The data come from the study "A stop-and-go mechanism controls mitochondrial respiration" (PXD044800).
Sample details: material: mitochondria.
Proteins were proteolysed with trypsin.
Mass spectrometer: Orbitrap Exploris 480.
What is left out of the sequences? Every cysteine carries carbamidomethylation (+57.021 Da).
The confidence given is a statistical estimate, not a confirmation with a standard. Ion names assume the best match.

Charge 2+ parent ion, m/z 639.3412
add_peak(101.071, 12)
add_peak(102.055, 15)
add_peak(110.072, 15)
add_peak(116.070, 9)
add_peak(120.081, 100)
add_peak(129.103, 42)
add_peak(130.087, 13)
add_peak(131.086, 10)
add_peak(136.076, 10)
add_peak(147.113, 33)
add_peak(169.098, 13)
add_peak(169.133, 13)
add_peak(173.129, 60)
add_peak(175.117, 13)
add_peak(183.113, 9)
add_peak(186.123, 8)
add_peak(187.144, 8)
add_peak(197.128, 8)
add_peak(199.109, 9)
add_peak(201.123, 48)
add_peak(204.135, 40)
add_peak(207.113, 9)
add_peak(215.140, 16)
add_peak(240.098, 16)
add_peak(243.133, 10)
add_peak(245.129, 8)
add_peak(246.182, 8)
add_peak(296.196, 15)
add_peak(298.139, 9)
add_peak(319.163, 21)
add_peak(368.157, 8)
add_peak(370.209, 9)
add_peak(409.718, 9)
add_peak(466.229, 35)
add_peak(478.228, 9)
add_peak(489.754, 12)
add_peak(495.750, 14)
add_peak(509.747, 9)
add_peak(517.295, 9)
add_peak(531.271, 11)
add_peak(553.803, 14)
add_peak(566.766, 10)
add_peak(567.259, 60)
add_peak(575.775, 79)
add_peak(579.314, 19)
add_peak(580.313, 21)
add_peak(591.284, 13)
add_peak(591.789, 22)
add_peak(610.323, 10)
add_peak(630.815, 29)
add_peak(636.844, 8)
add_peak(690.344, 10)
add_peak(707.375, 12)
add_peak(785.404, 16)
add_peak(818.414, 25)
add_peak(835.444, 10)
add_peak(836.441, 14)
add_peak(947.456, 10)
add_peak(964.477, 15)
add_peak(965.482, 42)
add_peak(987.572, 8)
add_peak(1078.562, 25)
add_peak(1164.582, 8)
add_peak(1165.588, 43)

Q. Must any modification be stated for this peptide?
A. The answer is no.

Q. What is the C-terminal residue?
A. Lysine (K).

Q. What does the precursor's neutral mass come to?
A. From (m/z − 1.00728) × 2 we get 1276.668 Da.

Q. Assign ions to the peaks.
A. 147.11 -> y1 +K; 204.14 -> y2 +G; 319.16 -> y3 +D; 466.23 -> y4 +F; 579.31 -> y5 +L; 707.38 -> y6 +Q; 835.44 -> y7 +Q; 964.48 -> y8 +E; 1164.58 -> y10 +SL; 201.12 -> b2 +LS; 129.10 -> y1-H2O; 130.09 -> y1-NH3; 186.12 -> y2-H2O; 690.34 -> y6-NH3; 818.41 -> y7-NH3; 947.46 -> y8-NH3; 183.11 -> b2-H2O; 296.20 -> b3-H2O; 173.13 -> a2; 215.14 -> internal LE-CO; 243.13 -> internal LE; 370.21 -> internal QQL; 101.07 -> Imm-Q; 102.06 -> Imm-E; 120.08 -> Imm-F

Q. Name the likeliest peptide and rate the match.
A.
- LSLEQQLFDGK | high, 99%

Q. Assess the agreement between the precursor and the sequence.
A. The calculated m/z is 639.3404, so the error is +1.2 ppm.

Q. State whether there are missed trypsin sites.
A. There are none.